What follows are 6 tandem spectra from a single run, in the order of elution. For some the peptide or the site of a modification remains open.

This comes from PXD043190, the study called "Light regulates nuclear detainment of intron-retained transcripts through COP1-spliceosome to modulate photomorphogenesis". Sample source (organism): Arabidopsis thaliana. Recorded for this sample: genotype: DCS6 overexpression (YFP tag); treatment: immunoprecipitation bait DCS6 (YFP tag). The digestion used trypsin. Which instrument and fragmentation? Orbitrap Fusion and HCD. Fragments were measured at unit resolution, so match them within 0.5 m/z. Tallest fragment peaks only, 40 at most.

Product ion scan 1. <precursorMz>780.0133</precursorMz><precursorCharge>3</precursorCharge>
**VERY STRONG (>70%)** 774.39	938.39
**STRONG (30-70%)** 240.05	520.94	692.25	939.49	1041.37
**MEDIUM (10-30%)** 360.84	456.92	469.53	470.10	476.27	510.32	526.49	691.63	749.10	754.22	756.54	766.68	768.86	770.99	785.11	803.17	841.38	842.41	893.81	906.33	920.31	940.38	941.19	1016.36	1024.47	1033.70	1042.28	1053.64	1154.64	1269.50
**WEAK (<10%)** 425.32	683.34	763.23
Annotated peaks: y(4) = 510.32 | y(6) = 754.22 | y(7) = 841.38 | y(8) = 938.39 | y(9) = 1053.64 | y(17)++ = 1041.37 | b(2)-NH3 = 240.05 | b(4)-H2O = 425.32 | b(11)-H2O++ or b(11)-NH3++ = 692.25 | precursor-H2O+++ = 774.39 | y(7) isotope = 842.41 | y(8) isotope = 939.49
Peptide: QQEGWHYELNDPSEDISYK (good)
Theoretical neutral mass: 2337.0186 Da; Share of listed intensity explained: 49%; Backbone bonds with an ion: 6 of 18

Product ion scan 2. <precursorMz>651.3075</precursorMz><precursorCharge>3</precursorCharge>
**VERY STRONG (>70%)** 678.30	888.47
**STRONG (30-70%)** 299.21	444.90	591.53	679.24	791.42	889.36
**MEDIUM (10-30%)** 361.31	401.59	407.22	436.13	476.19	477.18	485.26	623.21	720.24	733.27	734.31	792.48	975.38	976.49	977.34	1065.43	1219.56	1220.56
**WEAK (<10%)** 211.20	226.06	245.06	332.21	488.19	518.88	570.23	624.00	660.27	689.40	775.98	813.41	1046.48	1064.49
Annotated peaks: y(3) = 361.31 | y(4) = 476.19 | y(6) = 678.30 | y(7) = 791.42 | y(8) = 888.47 | y(8)++ = 444.90 | y(9) = 975.38 | y(9)++ = 488.19 | y(11) = 1219.56 | b(4) = 570.23 | b(5) = 733.27 | b(7) = 977.34 | b(8) = 1064.49 | y(2)-NH3 = 245.06 | y(6)-H2O = 660.27 | b(8)-H2O = 1046.48 | a(2) = 299.21 | y(6) isotope = 679.24 | b(5) isotope = 734.31 | y(7) isotope = 792.48 | y(9) isotope = 976.49 | y(11) isotope = 1220.56
Peptide: YYDKYPFSPLSDDVSR (firm)
Theoretical neutral mass: 1950.9000 Da; Share of listed intensity explained: 73%; Backbone bonds with an ion: 8 of 15

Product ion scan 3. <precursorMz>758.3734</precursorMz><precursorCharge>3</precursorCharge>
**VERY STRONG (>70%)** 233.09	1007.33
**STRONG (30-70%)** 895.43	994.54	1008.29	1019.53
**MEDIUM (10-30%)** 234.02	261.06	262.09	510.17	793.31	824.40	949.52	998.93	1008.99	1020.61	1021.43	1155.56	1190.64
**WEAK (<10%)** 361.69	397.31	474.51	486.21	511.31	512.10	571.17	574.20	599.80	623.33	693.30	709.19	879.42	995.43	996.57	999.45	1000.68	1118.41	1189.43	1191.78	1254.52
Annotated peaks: y(2) = 262.09 | y(5) = 623.33 | y(6)++ = 361.69 | y(7) = 793.31 | y(7)++ = 397.31 | y(9) = 1019.53 | y(9)++ = 510.17 | y(10) = 1118.41 | y(11) = 1189.43 | y(17)++ = 949.52 | y(18)++ = 1007.33 | b(2) = 261.06 | b(8)++ = 486.21 | b(10) = 1155.56 | b(11) = 1254.52 | b(5)-H2O = 574.20 | a(2) = 233.09 | y(9) isotope = 1020.61
Peptide: FIN[+0.9840]SENQHLAVPEAVDFVDK (good); FINSEN[+0.9840]QHLAVPEAVDFVDK (speculative)
Theoretical neutral mass: 2272.1012 Da; Share of listed intensity explained: 60%; Backbone bonds with an ion: 10 of 19

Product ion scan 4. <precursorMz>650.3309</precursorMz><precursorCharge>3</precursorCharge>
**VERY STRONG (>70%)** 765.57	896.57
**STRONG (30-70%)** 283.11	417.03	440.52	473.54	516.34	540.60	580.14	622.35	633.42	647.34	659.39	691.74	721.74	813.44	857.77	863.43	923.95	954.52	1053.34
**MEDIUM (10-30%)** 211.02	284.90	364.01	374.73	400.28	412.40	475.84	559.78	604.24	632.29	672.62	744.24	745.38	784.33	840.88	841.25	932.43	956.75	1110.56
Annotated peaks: y(4) = 516.34 | y(6) = 744.24 | y(7) = 857.77 | y(8) = 954.52 | y(10) = 1110.56 | b(4)++ = 211.02
Peptide: GTDM[+15.9949]PSPHGVPIDLLDRL (tentative)

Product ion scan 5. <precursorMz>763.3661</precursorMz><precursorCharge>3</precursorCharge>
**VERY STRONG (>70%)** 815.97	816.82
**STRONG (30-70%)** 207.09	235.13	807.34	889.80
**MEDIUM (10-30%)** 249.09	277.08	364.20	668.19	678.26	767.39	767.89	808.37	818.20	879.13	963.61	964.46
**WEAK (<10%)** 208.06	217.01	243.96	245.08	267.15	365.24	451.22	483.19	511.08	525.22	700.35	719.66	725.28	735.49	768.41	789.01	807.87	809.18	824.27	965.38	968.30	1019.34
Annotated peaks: y(3) = 451.22 | y(5) = 678.26 | y(6) = 807.34 | y(13)++ = 767.39 | y(14)++ = 815.97 | y(15)++ = 889.80 | b(2) = 235.13 | b(3) = 364.20 | b(4) = 511.08 | b(2)-H2O = 217.01 | a(2) = 207.09 | a(4) = 483.19
Peptide: SFEFFPPKTEDGVENLFER (firm)
Theoretical neutral mass: 2287.0797 Da; Share of listed intensity explained: 47%; Backbone bonds with an ion: 8 of 18

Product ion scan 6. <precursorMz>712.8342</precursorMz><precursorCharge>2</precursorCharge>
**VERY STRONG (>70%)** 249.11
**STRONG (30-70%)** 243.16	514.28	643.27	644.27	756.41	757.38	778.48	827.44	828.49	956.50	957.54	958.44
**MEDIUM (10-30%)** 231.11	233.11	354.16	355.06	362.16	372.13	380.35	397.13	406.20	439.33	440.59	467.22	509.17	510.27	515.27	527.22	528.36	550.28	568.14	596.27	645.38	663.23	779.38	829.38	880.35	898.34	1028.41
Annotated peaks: y(2) = 249.11 | y(3) = 380.35 | y(2)-H2O = 231.11 | y(3)-H2O = 362.16 | b(4)-NH3 = 397.13 | b(5)-NH3 = 510.27 | b(9)-NH3 = 1028.41 | b(5)-H2O or y(4)-H2O = 509.17 | y(4) or b(5) = 527.22 | b(8)-H2O or y(7)-H2O = 880.35 | y(7) or b(8) = 898.34
Peptide: LNGELLEEFMTE (tentative)